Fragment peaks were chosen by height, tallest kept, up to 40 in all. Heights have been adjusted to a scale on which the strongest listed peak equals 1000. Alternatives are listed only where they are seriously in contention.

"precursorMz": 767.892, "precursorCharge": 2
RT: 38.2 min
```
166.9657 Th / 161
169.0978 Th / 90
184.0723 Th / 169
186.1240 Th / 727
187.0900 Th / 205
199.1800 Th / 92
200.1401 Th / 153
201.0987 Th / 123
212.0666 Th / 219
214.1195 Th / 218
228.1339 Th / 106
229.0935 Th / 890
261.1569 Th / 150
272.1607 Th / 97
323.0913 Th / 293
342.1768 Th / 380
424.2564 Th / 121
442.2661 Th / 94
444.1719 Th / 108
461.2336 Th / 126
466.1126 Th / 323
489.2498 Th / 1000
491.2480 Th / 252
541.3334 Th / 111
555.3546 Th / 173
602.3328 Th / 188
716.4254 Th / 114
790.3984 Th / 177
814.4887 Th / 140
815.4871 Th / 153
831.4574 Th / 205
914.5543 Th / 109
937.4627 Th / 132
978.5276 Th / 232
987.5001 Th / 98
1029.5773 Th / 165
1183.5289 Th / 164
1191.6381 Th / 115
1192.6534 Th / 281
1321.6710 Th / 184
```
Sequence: NVDDLFDASANILK
P(correct): 90%
Formula: C67H107N17O24
Calculated monoisotopic mass: 1533.7675 Da
Matched intensity: 21%
Bonds covered: 5 of 13
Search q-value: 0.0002
Measured neutral mass: 1533.769 Da
Annotation: 186.1240: a2, 214.1195: b2, 444.1719: b4, 541.3334: y5-17, 716.4254: y7, 831.4574: y8, 978.5276: y9, 1321.6710: y12
Probable co-eluting peptide: NNIYDVLVIPGGMK (2+), giving 229.0935: b2, 342.1768: b3, 489.2498: y5, 602.3328: y6, 814.4887: y8, 1191.6381: y11

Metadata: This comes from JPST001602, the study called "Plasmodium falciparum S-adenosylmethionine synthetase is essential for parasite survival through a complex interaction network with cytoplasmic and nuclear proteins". Conditions of this sample: organism: Plasmodium falciparum; strain: NF54; extract: streptavidin pull-down of biotinylated proteins; method: nanoLC-MS/MS Orbitrap Exploris 480 DDA positive mode. The peptides result from digestion with trypsin. Frag. method: HCD.